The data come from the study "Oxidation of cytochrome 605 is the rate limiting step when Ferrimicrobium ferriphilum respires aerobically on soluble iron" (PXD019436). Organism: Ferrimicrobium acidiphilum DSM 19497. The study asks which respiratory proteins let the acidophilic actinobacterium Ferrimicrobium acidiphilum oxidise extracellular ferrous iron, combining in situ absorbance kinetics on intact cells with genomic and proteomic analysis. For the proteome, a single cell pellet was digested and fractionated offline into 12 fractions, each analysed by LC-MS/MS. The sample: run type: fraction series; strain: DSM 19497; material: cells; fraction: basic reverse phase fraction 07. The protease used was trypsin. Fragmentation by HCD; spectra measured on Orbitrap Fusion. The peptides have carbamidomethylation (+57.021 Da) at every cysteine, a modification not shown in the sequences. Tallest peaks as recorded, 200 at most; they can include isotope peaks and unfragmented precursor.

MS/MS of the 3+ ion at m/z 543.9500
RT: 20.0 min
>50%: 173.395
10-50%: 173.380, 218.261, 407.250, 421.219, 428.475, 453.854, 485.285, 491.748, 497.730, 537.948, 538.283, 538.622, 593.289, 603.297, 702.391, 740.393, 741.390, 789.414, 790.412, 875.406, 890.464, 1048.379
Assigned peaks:
* 740.393 = b_6
* 593.289 = b_10(2+)
* 789.414 = y_7
* 407.250 = b_3
* 538.283 = parent-17(3+)
* 702.391 = y_6
* 538.622 = parent-17(3+) 13C
* 741.390 = b_6 13C
* 790.412 = y_7 13C
* 421.219 = b_7(2+)
* 890.464 = y_8
* 537.948 = parent-18(3+)
* 603.297 = y_11-18(2+)
Best candidate: RHLFGETSEQVAQK
Est. probability: 90%
Mods: none | Formula: C70H112N22O23 | Mass error: +0.7 ppm | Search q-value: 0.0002 | Protein match: Triosephosphate isomerase (tpiA, A0A0D8FUA2) | Organism: Ferrimicrobium acidiphilum